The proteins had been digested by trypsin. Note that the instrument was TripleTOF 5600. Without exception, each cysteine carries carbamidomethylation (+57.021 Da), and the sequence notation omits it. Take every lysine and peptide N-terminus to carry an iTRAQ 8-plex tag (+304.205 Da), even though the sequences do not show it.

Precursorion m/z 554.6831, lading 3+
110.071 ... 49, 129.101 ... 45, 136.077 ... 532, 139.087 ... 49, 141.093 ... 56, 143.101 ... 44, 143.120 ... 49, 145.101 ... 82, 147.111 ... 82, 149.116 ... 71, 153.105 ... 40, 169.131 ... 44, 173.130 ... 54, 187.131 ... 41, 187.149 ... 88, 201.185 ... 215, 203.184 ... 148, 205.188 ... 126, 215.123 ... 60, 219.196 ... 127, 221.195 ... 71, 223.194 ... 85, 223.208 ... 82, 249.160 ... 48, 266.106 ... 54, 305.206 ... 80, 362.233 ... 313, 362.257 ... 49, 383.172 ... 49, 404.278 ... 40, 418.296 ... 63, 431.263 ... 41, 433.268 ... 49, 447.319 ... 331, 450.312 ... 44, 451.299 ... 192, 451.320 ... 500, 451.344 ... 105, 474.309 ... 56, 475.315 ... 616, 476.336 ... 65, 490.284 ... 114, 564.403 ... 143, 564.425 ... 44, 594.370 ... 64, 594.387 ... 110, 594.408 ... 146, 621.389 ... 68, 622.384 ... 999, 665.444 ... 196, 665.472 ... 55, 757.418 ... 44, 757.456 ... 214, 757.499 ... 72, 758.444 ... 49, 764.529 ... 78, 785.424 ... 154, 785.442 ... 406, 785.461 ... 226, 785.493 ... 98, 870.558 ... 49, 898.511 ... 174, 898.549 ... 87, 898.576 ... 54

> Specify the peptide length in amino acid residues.
9 amino acid residues.

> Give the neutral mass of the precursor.
Mass (neutral) 1661.027 Da, computed as (m/z − 1.00728) × 3.

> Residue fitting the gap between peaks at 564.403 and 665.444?
A gap of 101.041 fits threonine (T), residue mass 101.048.

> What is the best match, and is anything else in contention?
GLFYLVTIK, very strong

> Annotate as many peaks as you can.
imm(Y) 136.077
b1 362.233
a2 447.319
y1 451.320
b2 475.315
y2 564.403
y7++ 594.370
a3 594.387
b3 622.384
y3 665.444
a4 757.456
y4 764.529
b4 785.442
b5 898.549

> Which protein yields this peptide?
N-6 adenine-specific DNA methyltransferase 1 (N6AMT1, A0ABI7YAJ0), residues 200 to 208.

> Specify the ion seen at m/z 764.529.
Ion y4 is the peak at m/z 764.529: the last 4 residues (VTIK), charge 1+.